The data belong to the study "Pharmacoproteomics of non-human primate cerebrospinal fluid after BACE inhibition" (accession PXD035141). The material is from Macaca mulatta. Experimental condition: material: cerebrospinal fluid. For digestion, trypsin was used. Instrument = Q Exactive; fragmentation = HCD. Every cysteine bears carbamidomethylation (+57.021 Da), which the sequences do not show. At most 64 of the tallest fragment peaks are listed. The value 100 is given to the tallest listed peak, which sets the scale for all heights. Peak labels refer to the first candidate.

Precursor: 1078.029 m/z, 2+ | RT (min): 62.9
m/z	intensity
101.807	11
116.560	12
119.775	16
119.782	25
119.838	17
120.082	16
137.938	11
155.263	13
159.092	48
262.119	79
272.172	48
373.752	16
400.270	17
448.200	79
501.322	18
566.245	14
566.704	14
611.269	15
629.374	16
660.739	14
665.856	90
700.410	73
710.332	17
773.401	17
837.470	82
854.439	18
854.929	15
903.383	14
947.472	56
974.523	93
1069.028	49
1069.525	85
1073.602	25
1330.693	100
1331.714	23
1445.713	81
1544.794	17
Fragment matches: y12 at 1330.693; y8 at 974.523; y12++ at 665.856; parent-NH3++ at 1069.525; y7 at 837.470; y13 at 1445.713; b2 at 262.119; b3 at 448.200; y6 at 700.410; y16++ at 947.472; parent-H2O++ at 1069.028; y2 at 272.172; W immonium at 159.092; y9 at 1073.602; y4 at 501.322; y15++ at 854.439; y3 at 400.270; b5 at 710.332; y14 at 1544.794; F immonium at 120.082; y5 at 629.374; b4 at 611.269
Leading candidate: FNWYVDGAEVHHAQTKPR, probability 99%
Molecular formula: C98H139N29O27
Calculated mass: 2154.0395 Da
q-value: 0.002
Termini: one end was not made by the enzyme